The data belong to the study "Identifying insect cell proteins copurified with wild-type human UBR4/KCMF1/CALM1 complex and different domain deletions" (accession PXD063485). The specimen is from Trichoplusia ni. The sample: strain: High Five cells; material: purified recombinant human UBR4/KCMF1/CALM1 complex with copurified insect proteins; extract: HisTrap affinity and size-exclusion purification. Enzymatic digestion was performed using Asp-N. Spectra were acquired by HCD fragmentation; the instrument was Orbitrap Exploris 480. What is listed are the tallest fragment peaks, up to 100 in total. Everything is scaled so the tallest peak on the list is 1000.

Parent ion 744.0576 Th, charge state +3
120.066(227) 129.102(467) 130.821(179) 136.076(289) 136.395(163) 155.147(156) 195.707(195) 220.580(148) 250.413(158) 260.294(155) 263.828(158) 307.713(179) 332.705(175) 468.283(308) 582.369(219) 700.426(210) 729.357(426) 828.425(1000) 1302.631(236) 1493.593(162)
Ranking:
#1 DLYSHLVPVYDVEPLEKIT - strong
Elemental formula: C104H160N22O32
Theoretical neutral mass: 2229.1569 Da
Error: -2.7 ppm
Share of listed intensity explained: 52%
Bonds covered: 5 of 18
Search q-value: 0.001
Measured neutral mass: 2229.151 Da
Order not shown by the fragments: D1-L6, P8-D11, V12-E13, P14-I18
Peak identities: b7 (828.425), b6 (729.357), int. PLEK (468.283), imm(Y) (136.076), b11 (1302.631), y1 (120.066), y6 (700.426)